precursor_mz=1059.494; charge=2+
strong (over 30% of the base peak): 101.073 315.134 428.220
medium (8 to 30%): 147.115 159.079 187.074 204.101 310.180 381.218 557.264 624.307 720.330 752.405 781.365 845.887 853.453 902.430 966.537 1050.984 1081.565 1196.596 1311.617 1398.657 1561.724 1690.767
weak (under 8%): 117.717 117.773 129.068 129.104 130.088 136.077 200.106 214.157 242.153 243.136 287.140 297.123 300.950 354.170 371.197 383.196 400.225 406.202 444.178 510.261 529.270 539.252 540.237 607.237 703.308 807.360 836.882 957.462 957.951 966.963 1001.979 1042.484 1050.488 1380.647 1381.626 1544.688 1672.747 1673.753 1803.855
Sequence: DAQIEYSDDDITKNEAYK [confident, 99%]
Modifications: none; Calculated monoisotopic mass: 2116.9437 Da; Share of listed intensity explained: 93%; Bonds covered: 17 of 17; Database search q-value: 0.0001; Residues whose order the peaks leave open: none
What each peak is:
147.12,y1+
310.18,y2+
381.22,y3+
510.26,y4+
624.31,y5+
752.41,y6+
853.45,y7+
966.54,y8+
1081.57,y9+
1196.60,y10+
1311.62,y11+
1398.66,y12+
1561.72,y13+
781.37,y13++
1690.77,y14+
845.89,y14++
1803.86,y15+
902.43,y15++
1001.98,y17++
187.07,b2+
315.13,b3+
428.22,b4+
557.26,b5+
720.33,b6+
807.36,b7+
129.10,y1-H2O+
130.09,y1-NH3+
1380.65,y12-H2O+
1381.63,y12-NH3+
1544.69,y13-NH3+
1672.75,y14-H2O+
1673.75,y14-NH3+
836.88,y14-H2O++
957.46,y16-H2O++
957.95,y16-NH3++
297.12,b3-H2O+
539.25,b5-H2O+
540.24,b5-NH3+
703.31,b6-NH3+
159.08,a2+
287.14,a3+
400.23,a4+
529.27,a5+
1050.49,precursor-H2O++
1050.98,precursor-NH3++
200.11,internal-AQ
214.16,internal-QI-CO
242.15,internal-QI
243.14,internal-IE
371.20,internal-QIE
406.20,internal-IEY
101.07,immonium Q
136.08,immonium Y

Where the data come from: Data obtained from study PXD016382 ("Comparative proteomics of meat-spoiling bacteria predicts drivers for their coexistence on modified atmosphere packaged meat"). The sample: material: bacterial cells; medium: meat simulation medium; time: exponential growth phase. Proteolysis: trypsin. Acquired on Q Exactive HF-X with HCD.